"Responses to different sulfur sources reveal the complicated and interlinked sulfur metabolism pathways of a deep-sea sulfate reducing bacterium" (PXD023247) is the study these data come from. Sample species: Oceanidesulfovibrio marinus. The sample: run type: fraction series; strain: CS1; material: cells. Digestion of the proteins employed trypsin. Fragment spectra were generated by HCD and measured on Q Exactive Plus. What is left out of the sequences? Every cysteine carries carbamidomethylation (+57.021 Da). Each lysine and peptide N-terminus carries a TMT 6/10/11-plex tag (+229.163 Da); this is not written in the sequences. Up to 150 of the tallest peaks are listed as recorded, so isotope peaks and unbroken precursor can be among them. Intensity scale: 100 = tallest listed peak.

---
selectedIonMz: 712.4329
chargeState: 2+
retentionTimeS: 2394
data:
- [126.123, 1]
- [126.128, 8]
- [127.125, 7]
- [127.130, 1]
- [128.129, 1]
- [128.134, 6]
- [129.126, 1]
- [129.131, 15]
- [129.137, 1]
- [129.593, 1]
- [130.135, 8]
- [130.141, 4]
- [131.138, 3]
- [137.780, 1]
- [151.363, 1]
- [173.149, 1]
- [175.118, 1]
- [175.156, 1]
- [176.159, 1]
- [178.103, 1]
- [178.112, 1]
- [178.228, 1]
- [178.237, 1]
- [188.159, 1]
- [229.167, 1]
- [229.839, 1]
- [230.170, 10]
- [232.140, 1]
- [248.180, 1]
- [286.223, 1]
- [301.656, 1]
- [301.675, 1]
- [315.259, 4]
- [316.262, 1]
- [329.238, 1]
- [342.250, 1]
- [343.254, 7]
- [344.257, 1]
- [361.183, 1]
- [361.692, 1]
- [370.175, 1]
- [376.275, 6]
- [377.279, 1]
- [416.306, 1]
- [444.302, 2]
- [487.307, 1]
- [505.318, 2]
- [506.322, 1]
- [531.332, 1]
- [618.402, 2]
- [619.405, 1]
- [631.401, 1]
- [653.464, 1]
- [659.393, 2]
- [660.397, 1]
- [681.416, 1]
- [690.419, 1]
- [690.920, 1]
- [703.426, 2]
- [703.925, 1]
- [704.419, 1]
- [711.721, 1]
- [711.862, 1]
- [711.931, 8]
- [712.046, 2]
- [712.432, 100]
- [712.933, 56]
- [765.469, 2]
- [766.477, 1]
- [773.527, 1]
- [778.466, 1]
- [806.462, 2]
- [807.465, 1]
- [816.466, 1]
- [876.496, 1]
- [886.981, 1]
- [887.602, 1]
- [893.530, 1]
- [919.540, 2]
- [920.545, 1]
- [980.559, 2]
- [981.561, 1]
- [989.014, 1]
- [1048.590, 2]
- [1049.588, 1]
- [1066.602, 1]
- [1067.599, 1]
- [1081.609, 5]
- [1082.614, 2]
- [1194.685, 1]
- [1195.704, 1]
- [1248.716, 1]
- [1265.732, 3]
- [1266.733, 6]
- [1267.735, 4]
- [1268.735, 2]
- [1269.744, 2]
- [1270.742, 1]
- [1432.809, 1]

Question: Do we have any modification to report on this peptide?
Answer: None.

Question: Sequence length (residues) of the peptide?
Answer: Peptide length = 8 residues.

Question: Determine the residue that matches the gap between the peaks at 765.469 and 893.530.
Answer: Gap 128.061: glutamine (Q), residue mass 128.059.

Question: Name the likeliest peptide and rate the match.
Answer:
  ITSQFLEK (confident, 99%)

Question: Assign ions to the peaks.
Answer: 712.432 -> precursor++, 712.933 -> precursor++ isotope, 129.131 -> tag reporter, 230.170 -> intact tag, 130.135 -> tag reporter, 126.128 -> tag reporter, 127.125 -> tag reporter, 343.254 -> b1+, 376.275 -> y1+, 128.134 -> tag reporter, 1081.609 -> y7+, 130.141 -> tag reporter, 315.259 -> a1+, 131.138 -> tag reporter, 505.318 -> y2+, 618.402 -> y3+, 444.302 -> b2+, 659.393 -> b4+, 980.559 -> y6+, 765.469 -> y4+, 703.426 -> precursor-H2O++, 806.462 -> b5+, 1082.614 -> y7+ isotope, 919.540 -> b6+, 1048.590 -> b7+, 703.925 -> precursor-H2O++ isotope, 531.332 -> b3+, 807.465 -> b5+ isotope, 344.257 -> b1+ isotope, 129.137 -> tag reporter, 893.530 -> y5+, 766.477 -> y4+ isotope, 128.129 -> tag reporter, 1049.588 -> b7+ isotope, 126.123 -> tag reporter, 981.561 -> y6+ isotope, 127.130 -> tag reporter, 631.401 -> a4+, 129.126 -> tag reporter, 876.496 -> y5-NH3+, 619.405 -> y3+ isotope, 377.279 -> y1+ isotope, 920.545 -> b6+ isotope, 416.306 -> a2+, 506.322 -> y2+ isotope, 778.466 -> a5+, 487.307 -> y2-H2O+, 660.397 -> b4+ isotope, 316.262 -> a1+ isotope

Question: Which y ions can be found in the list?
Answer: y1, y2, y3, y4, y5, y6 and y7.

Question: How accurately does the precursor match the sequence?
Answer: The computed m/z is 712.4317; the error is therefore +1.7 ppm.

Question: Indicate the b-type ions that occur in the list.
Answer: b1, b2, b3, b4, b5, b6 and b7.